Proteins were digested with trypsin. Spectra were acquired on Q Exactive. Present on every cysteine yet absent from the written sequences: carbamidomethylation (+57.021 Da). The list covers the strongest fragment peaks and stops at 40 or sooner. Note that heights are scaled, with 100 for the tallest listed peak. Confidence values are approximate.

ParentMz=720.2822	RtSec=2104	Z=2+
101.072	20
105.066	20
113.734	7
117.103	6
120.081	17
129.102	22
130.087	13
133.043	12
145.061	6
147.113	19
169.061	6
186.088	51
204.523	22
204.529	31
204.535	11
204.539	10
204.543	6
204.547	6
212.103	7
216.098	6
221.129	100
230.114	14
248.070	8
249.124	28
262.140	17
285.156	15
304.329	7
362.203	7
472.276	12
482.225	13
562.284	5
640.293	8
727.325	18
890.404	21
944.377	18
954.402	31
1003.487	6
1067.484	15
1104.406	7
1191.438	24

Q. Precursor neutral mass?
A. M = (m/z − 1.00728) × 2 = 1438.550 Da.

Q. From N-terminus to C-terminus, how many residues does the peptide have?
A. Residues: 13.

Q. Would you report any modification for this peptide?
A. No, none to report.

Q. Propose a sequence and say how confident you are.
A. TFSCGCSGTGYDK
Assignment confidence: 0.99

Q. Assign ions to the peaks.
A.
  120.08 immonium F
  129.10 y(1)-H2O
  130.09 y(1)-NH3
  133.04 immonium C(cam)
  145.06 int(SG)
  147.11 y(1)
  216.10 int(GTG)
  221.13 a(2)
  248.07 int(SC)
  249.12 b(2)
  262.14 y(2)
  482.23 y(4)
  640.29 y(6)
  727.33 y(7)
  944.38 y(9)
  1104.41 y(10)
  1191.44 y(11)

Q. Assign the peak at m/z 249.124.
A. That peak, m/z 249.124, is b(2): the first 2 residues (TF), charge 1+.